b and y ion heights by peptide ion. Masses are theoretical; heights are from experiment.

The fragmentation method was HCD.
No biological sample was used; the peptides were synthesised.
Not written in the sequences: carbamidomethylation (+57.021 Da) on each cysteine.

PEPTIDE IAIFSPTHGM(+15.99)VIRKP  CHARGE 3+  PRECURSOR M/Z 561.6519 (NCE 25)
116.0706=0.044 "y1"
185.1284=0.412 "b2"
298.2125=0.132 "b3"
400.2667=0.015 "y3"
445.2809=0.020 "b4"
477.2711=0.013 "y8++"
576.3214=0.188 "y10++"
619.8373=0.562 "y11++"
693.3715=1.000 "y12++"
749.9136=0.810 "y13++"
784.4425=0.035 "b14++"
785.4321=0.393 "y14++"

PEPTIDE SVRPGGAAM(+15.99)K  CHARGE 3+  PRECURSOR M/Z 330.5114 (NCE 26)
147.1128=0.134 "y1"
172.1080=0.068 "b3++"
183.0963=0.017 "y3++"
187.1077=0.083 "b2"
218.6149=0.033 "y4++"
247.1256=0.017 "y5++"
249.1452=0.027 "b5++"
277.6559=0.032 "b6++"
294.1482=0.089 "y2"
313.1745=0.012 "b7++"
324.1627=0.067 "y7++"
343.2088=0.152 "b3"
365.1853=0.175 "y3"
402.2133=1.000 "y8++"
436.2224=0.041 "y4"
451.7475=0.460 "y9++"
493.2439=0.037 "y5"
497.2831=0.059 "b5"
550.2654=0.070 "y6"
554.3045=0.166 "b6"
625.3416=0.046 "b7"
647.3181=0.067 "y7"
696.3787=0.020 "b8"

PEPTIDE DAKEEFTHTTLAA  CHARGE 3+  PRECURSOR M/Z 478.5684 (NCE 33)
161.0921=1.000 "y2"
187.0713=0.226 "b2"
315.1663=0.147 "b3"
444.2089=0.242 "b4"
479.7169=0.600 "b8++"
530.2407=0.675 "b9++"
573.2515=0.148 "b5"
580.7646=0.677 "b10++"
624.3170=0.047 "y11++"
637.3066=0.173 "b11++"
672.8251=0.034 "b12++"
720.3199=0.061 "b6"
821.3676=0.158 "b7"
958.4265=0.104 "b8"
1160.5219=0.040 "b10"

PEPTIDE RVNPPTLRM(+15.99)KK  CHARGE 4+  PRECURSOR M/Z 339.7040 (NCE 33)
147.1128=0.219 "y1"
211.6252=0.133 "y3++"
256.1768=0.579 "b2"
275.2078=0.046 "y2"
370.2197=1.000 "b3"
396.7416=0.116 "y6++"
445.2680=0.379 "y7++"
493.7944=0.087 "y8++"
691.4283=0.048 "y5"
792.4760=0.121 "y6"

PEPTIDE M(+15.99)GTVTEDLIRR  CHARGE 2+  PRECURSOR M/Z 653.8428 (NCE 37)
175.1190=1.000 "y1"
205.0641=0.413 "b2"
306.1118=0.166 "b3"
331.2201=0.046 "y2"
336.7112=0.138 "y5++"
401.2325=0.118 "y6++"
444.3041=0.037 "y3"
451.7563=0.125 "y7++"
501.2906=0.169 "y8++"
506.2279=0.030 "b5"
551.8144=0.150 "y9++"
557.3882=0.427 "y4"
580.3251=0.388 "y10++"
672.4152=0.122 "y5"
750.2974=0.031 "b7"
801.4577=0.091 "y6"
863.3815=0.037 "b8"
902.5054=0.197 "y7"
1132.5667=0.031 "b10"

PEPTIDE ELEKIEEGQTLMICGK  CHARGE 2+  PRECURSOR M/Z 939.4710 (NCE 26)
204.1343=0.159 "y2"
364.1649=1.000 "y3"
477.2490=0.292 "y4"
500.2715=0.155 "b4"
608.2895=0.366 "y5"
613.3555=0.506 "b5"
742.3981=0.192 "b6"
753.8864=0.579 "y13++"
818.4077=0.187 "y14++"
871.4407=0.159 "b7"
1007.5012=0.621 "y9"
1136.5438=0.434 "y10"
1265.5864=0.686 "y11"
1378.6705=0.368 "y12"
1514.7771=0.181 "b13"

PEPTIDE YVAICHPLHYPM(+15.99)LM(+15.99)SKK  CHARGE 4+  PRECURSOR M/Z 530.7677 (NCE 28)
147.1128=0.114 "y1"
263.1390=0.193 "b2"
275.2078=0.018 "y2"
334.1761=0.037 "b3"
433.7274=0.188 "y7++"
459.5737=0.020 "y11+++"
505.2600=0.026 "y12+++"
509.2752=0.197 "y4"
515.2590=0.083 "y8++"
546.2764=0.038 "b9++"
558.6035=0.135 "y13+++"
583.7885=0.027 "y9++"
596.2982=0.129 "y14+++"
619.9772=1.000 "y15+++"
640.3305=0.029 "y10++"
653.0001=0.218 "y16+++"
676.3344=0.013 "b11++"
688.8569=0.229 "y11++"
757.3864=0.104 "y12++"
806.3942=0.047 "b13++"
837.4017=0.198 "y13++"
866.4474=0.134 "y7"
893.9437=0.032 "y14++"
929.4623=0.016 "y15++"
1029.5107=0.029 "y8"

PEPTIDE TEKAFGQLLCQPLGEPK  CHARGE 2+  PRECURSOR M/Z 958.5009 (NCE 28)
147.1128=0.048 "y1"
231.0975=0.096 "b2"
244.1656=1.000 "y2"
359.1925=0.146 "b3"
373.2082=0.035 "y3"
430.2296=0.851 "y4"
577.2980=0.370 "b5"
634.3195=0.115 "b6"
640.3665=0.580 "y6"
762.3781=0.140 "b7"
768.4250=0.103 "y7"
836.9218=0.049 "b15++"
843.4558=0.628 "y15++"
875.4622=0.220 "b8"
928.4557=0.498 "y8"
988.5462=0.225 "b9"
1041.5398=0.520 "y9"
1148.5769=0.133 "b10"
1154.6238=0.290 "y10"
1276.6354=0.205 "b11"
1282.6824=0.097 "y11"
1339.7039=0.567 "y12"
1486.7722=0.407 "y13"
1557.8093=0.239 "y14"
1672.8363=0.215 "b15"

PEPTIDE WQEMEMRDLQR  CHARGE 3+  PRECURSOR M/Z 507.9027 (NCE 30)
175.1190=0.104 "y1"
303.1775=0.012 "y2"
315.1452=0.053 "b2"
409.7187=0.242 "y6++"
416.2616=0.154 "y3"
474.2400=0.098 "y7++"
531.2885=0.016 "y4"
539.7603=0.252 "y8++"
604.2816=1.000 "y9++"
668.3109=0.764 "y10++"

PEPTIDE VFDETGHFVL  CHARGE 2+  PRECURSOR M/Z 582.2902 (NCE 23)
132.1019=0.151 "y1"
231.1703=0.045 "y2"
247.1441=0.449 "b2"
362.1711=0.125 "b3"
378.2387=0.011 "y3"
393.6745=0.015 "b7++"
459.2218=0.008 "y8++"
467.2087=0.255 "b8++"
491.2137=0.042 "b4"
515.2977=0.019 "y4"
516.7429=0.220 "b9++"
532.7560=0.108 "y9++"
572.3191=0.071 "y5"
592.2613=0.019 "b5"
673.3668=0.124 "y6"
786.3417=0.209 "b7"
802.4094=0.114 "y7"
917.4363=1.000 "y8"
933.4101=0.254 "b8"
1032.4785=0.234 "b9"
1064.5048=0.236 "y9"